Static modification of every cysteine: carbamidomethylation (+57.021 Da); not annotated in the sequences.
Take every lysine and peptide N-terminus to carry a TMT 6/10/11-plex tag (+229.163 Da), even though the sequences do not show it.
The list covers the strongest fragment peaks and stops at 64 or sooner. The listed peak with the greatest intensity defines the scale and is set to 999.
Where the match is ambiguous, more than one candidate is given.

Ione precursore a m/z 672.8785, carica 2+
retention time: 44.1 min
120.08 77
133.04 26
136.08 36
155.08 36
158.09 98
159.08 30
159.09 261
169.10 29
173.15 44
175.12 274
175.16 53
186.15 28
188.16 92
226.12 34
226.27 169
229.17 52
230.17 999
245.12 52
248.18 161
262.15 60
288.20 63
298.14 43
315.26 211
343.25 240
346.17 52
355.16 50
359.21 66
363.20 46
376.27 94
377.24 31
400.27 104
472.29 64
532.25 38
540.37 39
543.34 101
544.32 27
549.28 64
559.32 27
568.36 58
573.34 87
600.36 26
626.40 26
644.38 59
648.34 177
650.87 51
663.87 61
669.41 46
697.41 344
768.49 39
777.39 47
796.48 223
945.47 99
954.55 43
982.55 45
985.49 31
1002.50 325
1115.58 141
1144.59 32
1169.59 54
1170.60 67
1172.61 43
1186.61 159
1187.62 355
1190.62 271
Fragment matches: y1 +R 175.12, y2 +S 262.15, y3 +T 363.20, y4 +W 549.28, y5 +V 648.34, y6 +E 777.39, y8 +PA 945.47, y9 +G 1002.50, b1 +L 343.25, b2 +G 400.27, b4 +PA 568.36, b5 +E 697.41, b6 +V 796.48, b7 +W 982.55, y1-NH3 158.09, y2-NH3 245.12, y3-NH3 346.17, y4-NH3 532.25, a1 315.26, a4 540.37, a5 669.41, a7 954.55, p-H2O²⁺ 663.87, internal GP 155.08, internal PA 169.10, internal GPA 226.12, internal PAE 298.14, internal GPAE 355.16, immonium W 159.09, cleaved tag 230.17
Matches:
1. LGPAEVWTSR	99%
Calculated mass: 1343.7400 Da
Precursor mass error: +1.8 ppm
Intensity explained: 61%
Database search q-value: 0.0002
Residues whose order the peaks leave open: P3-A4

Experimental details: Source species: Homo sapiens. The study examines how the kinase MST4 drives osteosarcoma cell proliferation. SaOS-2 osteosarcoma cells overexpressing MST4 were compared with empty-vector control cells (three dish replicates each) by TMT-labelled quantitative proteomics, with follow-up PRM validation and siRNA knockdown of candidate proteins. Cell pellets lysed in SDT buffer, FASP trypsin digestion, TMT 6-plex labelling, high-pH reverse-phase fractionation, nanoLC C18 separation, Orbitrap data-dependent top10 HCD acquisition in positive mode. The sample: strain: SaOS-2; material: osteosarcoma cells; tmt mix: MST4 overexpression and empty vector control, three replicates each. Proteolytic enzyme: trypsin. Precursors were fragmented using HCD; instrument: Orbitrap Fusion.